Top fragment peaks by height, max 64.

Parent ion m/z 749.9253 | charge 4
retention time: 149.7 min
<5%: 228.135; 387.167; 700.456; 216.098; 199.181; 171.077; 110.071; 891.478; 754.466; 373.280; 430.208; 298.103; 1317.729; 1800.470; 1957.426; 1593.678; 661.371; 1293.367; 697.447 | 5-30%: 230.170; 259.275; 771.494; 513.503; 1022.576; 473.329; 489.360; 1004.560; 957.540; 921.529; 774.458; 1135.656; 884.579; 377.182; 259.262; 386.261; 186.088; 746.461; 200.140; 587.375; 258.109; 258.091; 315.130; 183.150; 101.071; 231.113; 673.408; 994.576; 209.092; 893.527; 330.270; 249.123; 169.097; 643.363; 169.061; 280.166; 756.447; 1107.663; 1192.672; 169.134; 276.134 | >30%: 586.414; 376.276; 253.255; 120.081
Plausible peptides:
1. IK[TMT6plex]DSTFTIGQEFQSTSLIGQPLK[TMT6plex] [secure]
Modifications: a TMT 6/10/11-plex tag on K2 and a TMT 6/10/11-plex tag on K23
Precursor mass error: +2.8 ppm
Bonds covered: 11 of 22
From protein: Lipocalin/cytosolic fatty-acid binding domain-containing protein (MGAL_10B025853, A0A8B6GHC2)
Species: Mytilus galloprovincialis
Neutral mass: 2995.672 Da
Residues whose order the peaks leave open: I1-S4, Q10-L17, G19-Q20
Fragment ions: y(3) 586.414; y(1) 376.276; immonium F 120.081; intact tag 230.170; y(5) 771.494; b(7) 1022.576; y(2) 489.360; b(7)-H2O 1004.560; b(6) 921.529; b(5) 774.458; b(8) 1135.656; y(6) 884.579; internal GQ 186.088; a(5) 746.461; internal QE 258.109; internal GQE 315.130; immonium Q 101.071; internal TF-H2O 231.113; b(4) 673.408; a(7) 994.576; a(6) 893.527; internal TF 249.123; b(5)-H2O 756.447; a(8) 1107.663; b(9) 1192.672; internal FQ 276.134; internal QS 216.098; y(5)-NH3 754.466; internal K[TMT6plex]DST 661.371; y(4)-NH3 697.447

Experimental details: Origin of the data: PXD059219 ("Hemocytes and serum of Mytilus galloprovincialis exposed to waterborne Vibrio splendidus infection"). The sample originates from Mytilus galloprovincialis. Recorded for this sample: run type: fraction series; material: hemocytes; tmt mix: 5 control and 5 Vibrio splendidus infected pools; fraction: high pH fraction 6. Peptides were generated by digestion with trypsin. Acquisition was done on LTQ Orbitrap Elite.